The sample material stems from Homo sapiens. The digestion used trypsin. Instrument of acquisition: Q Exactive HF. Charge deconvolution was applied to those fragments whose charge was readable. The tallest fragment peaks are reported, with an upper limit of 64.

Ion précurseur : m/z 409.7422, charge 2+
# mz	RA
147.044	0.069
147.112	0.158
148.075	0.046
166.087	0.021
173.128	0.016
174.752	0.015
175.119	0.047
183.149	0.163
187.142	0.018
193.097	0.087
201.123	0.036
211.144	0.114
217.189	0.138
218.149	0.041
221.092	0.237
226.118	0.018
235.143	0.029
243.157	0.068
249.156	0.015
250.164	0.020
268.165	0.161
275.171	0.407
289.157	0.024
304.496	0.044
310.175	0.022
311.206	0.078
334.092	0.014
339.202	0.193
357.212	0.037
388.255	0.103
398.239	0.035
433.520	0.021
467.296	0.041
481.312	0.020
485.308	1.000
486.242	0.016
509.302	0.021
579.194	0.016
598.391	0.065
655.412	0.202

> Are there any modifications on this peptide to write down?
No, none to report.

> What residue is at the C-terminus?
Lysine, symbol K.

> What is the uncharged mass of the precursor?
817.470 Da, obtained as 2 × (m/z − 1.00728).

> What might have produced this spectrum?
YGIPIGAK, almost certain, 99%

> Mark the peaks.
485.308 -> y5; 275.171 -> y3; 221.092 -> b2; 655.412 -> y7; 339.202 -> internal PIGA; 183.149 -> internal IP-CO; 268.165 -> internal GIP; 147.112 -> y1; 211.144 -> internal IP; 388.255 -> y4; 193.097 -> a2; 243.157 -> y5++; 598.391 -> y6; 218.149 -> y2; 201.123 -> y2-NH3

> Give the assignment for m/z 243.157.
m/z 243.157 is labelled y5++, which refers to the last 5 residues (PIGAK), charge 2+.